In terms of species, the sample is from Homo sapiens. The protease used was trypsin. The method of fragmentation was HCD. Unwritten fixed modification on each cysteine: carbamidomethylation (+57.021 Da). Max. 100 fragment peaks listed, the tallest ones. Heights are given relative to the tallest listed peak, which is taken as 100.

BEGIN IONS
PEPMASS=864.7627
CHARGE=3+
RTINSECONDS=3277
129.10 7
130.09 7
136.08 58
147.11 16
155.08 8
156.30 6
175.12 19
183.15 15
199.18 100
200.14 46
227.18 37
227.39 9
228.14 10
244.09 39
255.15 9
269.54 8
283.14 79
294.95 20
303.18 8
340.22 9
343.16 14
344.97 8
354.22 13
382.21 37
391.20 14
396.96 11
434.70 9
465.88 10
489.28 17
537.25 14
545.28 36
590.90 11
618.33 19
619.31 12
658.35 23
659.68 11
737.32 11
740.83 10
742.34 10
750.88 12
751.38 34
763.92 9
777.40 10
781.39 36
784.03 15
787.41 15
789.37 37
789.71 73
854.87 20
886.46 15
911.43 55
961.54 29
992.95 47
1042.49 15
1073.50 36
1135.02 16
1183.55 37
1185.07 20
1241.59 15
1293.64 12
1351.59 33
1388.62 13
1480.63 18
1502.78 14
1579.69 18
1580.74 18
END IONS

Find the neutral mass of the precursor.
It comes to 2591.266 Da, via (m/z − 1.00728) × 3.

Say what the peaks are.
175.12,y1
489.28,y4
618.33,y5
781.39,y6
391.20,y6^2
1073.50,y8
537.25,y8^2
1351.59,y10
1480.63,y11
1579.69,y12
854.87,y13^2
911.43,y14^2
992.95,y15^2
1042.49,y16^2
1135.02,y18^2
1183.55,y19^2
789.37,y19^3
227.18,b2
199.18,a2
155.08,PG internal
200.14,AK internal
228.14,QV internal
283.14,PGQ internal
382.21,PGQV internal
545.28,PGQVY internal
136.08,imm. Y
789.71,y19^3 13C

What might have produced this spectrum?
IIPGQVYIEVEYDYEYEAKDR
Confidence: 99%